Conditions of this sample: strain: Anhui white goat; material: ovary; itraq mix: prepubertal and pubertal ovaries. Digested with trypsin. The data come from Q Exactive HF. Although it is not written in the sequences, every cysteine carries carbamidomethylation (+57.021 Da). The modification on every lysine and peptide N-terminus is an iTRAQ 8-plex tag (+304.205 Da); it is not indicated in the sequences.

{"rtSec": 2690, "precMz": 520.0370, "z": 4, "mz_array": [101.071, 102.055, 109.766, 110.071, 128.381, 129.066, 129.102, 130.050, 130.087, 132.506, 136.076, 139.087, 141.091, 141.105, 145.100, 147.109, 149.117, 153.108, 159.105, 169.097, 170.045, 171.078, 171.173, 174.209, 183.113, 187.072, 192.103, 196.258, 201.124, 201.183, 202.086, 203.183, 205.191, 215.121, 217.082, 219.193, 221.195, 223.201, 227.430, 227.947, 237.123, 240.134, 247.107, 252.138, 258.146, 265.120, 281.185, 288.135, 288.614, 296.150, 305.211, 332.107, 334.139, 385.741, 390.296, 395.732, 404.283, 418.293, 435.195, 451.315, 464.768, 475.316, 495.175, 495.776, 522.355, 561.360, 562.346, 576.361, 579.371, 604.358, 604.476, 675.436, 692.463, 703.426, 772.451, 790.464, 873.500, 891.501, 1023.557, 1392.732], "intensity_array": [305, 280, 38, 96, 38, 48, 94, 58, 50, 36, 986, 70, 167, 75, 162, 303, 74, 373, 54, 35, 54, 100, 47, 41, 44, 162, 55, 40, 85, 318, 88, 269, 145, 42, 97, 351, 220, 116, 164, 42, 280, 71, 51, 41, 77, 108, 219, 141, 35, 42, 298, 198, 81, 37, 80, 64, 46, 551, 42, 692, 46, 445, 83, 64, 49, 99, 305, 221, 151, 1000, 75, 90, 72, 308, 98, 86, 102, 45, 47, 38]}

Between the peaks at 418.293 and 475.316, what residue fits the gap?
Peak-to-peak difference 57.023; matches glycine (G), residue mass 57.021.

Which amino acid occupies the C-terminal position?
K, lysine.

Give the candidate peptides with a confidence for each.
LGEVSTYTDDLQK
Confidence in the match: firm

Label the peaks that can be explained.
451.32 = y1+ | 579.37 = y2+ | 692.46 = y3+ | 1023.56 = y6+ | 418.29 = b1+ | 475.32 = b2+ | 604.36 = b3+ | 703.43 = b4+ | 790.46 = b5+ | 891.50 = b6+ | 561.36 = y2-H2O+ | 562.35 = y2-NH3+ | 675.44 = y3-NH3+ | 395.73 = y4-NH3++ | 772.45 = b5-H2O+ | 873.50 = b6-H2O+ | 390.30 = a1+ | 576.36 = a3+ | 187.07 = GE internal | 217.08 = TD internal | 332.11 = TDD internal | 101.07 = imm. Q | 102.06 = imm. E | 136.08 = imm. Y | 305.21 = intact tag